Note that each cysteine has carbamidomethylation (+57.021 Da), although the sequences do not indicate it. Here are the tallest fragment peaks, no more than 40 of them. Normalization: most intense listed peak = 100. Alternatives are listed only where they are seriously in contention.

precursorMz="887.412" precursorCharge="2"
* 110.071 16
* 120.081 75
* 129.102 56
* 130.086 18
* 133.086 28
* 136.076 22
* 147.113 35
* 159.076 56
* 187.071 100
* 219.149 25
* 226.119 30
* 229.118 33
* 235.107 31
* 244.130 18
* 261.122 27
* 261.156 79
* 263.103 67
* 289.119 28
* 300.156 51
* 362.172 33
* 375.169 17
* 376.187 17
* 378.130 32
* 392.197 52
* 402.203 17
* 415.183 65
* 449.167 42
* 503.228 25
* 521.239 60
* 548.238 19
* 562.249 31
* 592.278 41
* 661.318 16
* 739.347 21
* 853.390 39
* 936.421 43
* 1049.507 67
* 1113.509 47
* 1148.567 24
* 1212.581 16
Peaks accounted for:
m/z 147.113: y1 +K
m/z 261.156: y2 +N
m/z 392.197: y3 +M
m/z 521.239: y4 +E
m/z 592.278: y5 +A
m/z 739.347: y6 +F
m/z 853.390: y7 +N
m/z 1113.509: y9 +LM[Oxidation]
m/z 1212.581: y10 +V
m/z 187.071: b2 +DA
m/z 300.156: b3 +I
m/z 415.183: b4 +D
m/z 562.249: b5 +F
m/z 661.318: b6 +V
m/z 129.102: y1-H2O
m/z 130.086: y1-NH3
m/z 244.130: y2-NH3
m/z 375.169: y3-NH3
m/z 503.228: y4-H2O
m/z 936.421: y8-CH4SO
m/z 1049.507: y9-CH4SO
m/z 159.076: a2
m/z 229.118: internal ID
m/z 235.107: internal DF-CO
m/z 263.103: internal DF
m/z 362.172: internal DFV
m/z 376.187: internal IDF
m/z 120.081: imm. F
Proposed peptide: DAIDFVLM[Oxidation]NFAEMNK, 99%
Formula: C78H120N18O25S2
Calculated mass: 1772.8113 Da
Intensity explained: 80%
Neutral mass: 1772.809 Da

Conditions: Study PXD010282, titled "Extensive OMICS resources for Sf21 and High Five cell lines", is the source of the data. Organisms in this study: Spodoptera frugiperda and Trichoplusia ni. Recorded for this sample: strain: Sf21; material: cells; extract: tryptic peptides, high pH reversed-phase prefractionated; method: MaxQuant Andromeda peak list, HCD FTMS. Protease used: trypsin. Where isotope peaks gave a fragment's charge, it was converted to its singly charged m/z.